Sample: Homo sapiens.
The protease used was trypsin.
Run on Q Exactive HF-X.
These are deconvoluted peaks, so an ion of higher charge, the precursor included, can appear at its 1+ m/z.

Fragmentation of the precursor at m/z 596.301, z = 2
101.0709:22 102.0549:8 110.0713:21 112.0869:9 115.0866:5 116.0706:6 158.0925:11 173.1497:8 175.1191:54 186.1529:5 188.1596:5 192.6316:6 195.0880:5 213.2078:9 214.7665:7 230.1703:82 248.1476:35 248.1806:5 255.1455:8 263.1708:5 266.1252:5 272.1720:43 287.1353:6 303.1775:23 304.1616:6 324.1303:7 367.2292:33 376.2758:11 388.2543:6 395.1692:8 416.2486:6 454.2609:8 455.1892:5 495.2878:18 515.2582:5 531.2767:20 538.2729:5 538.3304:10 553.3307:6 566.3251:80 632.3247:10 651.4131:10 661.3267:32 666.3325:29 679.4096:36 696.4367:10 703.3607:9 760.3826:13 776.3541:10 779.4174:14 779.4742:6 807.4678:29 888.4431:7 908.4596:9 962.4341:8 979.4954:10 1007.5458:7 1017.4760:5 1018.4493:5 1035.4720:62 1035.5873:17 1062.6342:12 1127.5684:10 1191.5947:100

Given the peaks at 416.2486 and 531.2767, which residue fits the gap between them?
Gap of 115.0281 observed, consistent with residue mass 115.0269 for aspartate (D).

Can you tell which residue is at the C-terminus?
Arginine, symbol R.

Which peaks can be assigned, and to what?
175.1191 -> y1, 304.1616 -> y2, 661.3267 -> y6, 776.3541 -> y7, 416.2486 -> b1, 531.2767 -> b2, 632.3247 -> b3, 703.3607 -> b4, 760.3826 -> b5, 888.4431 -> b6, 1017.4760 -> b7, 158.0925 -> y1-NH3, 287.1353 -> y2-NH3, 388.2543 -> a1, 1191.5947 -> precursor, 101.0709 -> imm. Q, 102.0549 -> imm. E, 112.0869 -> imm. R-NH3, 230.1703 -> whole tag

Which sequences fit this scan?
[TMT6plex]-WDTAGQER
Confidence in the match: 99%